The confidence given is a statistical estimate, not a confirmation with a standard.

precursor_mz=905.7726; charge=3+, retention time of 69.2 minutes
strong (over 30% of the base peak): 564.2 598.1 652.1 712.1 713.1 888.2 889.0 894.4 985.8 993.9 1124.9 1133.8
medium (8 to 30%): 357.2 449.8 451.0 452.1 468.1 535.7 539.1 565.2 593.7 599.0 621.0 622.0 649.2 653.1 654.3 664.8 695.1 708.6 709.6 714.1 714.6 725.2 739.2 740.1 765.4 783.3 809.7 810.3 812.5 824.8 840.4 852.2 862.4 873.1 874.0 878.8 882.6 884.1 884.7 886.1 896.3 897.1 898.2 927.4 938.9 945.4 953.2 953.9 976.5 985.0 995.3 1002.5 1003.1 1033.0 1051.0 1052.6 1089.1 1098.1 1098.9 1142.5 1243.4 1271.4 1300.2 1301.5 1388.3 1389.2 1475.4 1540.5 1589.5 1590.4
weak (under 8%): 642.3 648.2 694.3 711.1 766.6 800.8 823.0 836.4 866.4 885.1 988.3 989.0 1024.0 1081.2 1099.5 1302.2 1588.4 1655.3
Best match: [TMTpro]-YAISTSGNSDSSNGGDSVNM[Oxidation]K[TMTpro] 0.99
Mods: a TMTpro tag on the N-terminus, oxidation on M20 and a TMTpro tag on K21 | Mass error: +0.3 ppm | Matched intensity: 34% | Bonds covered: 15 of 20 | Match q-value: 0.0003 | Measured neutral mass: 2714.296 Da
Matched peaks:
712.1: y3
894.4: y15(2+)
652.1: b3
1124.9: y20(2+)
598.1: y2
564.2: y8(2+)
708.6: y11(2+)
451.0: y1
664.8: y10(2+)
468.1: b1
1002.5: b18(2+)
599.0: y2 isotope
840.4: b5
653.1: b3 isotope
1098.1: b8
539.1: b2
739.2: b4
695.1: y3-NH3
995.3: y6-H2O
535.7: y7(2+)
927.4: b6
1089.1: y19(2+)
1588.4: b13
866.4: y14(2+)
711.1: a4
1081.2: b8-NH3
989.0: y17(2+)

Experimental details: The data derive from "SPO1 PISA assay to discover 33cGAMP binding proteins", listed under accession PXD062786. Biological source: Bacillus phage SPO1. Experimental condition: material: phage-infected cell lysate; extract: soluble protein after heat treatment (PISA); multiplexed conditions: buffer control, 3′3′-cGAMP 200 µM, 3′3′-cGG 200 µM; heat gradient 48–58 °C. Digestion enzyme: trypsin. How were the spectra acquired? On Orbitrap Eclipse, using CID. The fragment scans are low resolution (about ±0.5 m/z).